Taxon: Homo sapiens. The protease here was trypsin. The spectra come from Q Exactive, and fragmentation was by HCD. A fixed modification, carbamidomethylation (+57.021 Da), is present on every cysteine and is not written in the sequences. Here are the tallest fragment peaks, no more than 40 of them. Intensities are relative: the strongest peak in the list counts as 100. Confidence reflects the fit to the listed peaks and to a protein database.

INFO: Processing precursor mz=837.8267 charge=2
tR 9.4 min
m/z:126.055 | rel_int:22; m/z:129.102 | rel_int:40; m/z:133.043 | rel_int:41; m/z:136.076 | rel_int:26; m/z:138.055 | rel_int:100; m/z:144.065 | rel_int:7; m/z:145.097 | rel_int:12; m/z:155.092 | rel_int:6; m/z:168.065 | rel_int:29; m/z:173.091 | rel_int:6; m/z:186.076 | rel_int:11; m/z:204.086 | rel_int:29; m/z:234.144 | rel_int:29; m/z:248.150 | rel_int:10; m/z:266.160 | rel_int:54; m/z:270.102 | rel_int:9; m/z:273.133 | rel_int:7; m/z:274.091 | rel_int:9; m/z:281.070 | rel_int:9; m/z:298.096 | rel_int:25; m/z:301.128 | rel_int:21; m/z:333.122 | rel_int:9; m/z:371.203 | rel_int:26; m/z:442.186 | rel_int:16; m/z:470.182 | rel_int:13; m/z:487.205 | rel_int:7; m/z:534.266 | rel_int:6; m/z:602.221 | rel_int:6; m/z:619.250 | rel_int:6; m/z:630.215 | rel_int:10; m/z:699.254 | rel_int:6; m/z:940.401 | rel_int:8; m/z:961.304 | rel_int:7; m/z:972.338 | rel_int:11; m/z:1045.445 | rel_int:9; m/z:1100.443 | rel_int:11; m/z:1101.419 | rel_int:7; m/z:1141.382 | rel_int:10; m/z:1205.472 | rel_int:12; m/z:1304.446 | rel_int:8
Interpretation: TACHCSTCYYHKS
Match confidence: 99%
Modified residues: only the fixed ones
Mass error: +0.2 ppm
Matched intensity: 35%
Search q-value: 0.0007
Protein: Glycoprotein hormones alpha chain (CGA, P01215)
Taxon: Homo sapiens
Annotation: C(cam) immonium = 133.043, Y immonium = 136.076, a2+ = 145.097, b2+ = 173.091, y2+ = 234.144, b3+ = 333.122, y3+ = 371.203, a4+ = 442.186, b4+ = 470.182, y4+ = 534.266, b5+ = 630.215, y7-H2O+ = 940.401, y8+ = 1045.445, b9+ = 1141.382, y9+ = 1205.472, b10+ = 1304.446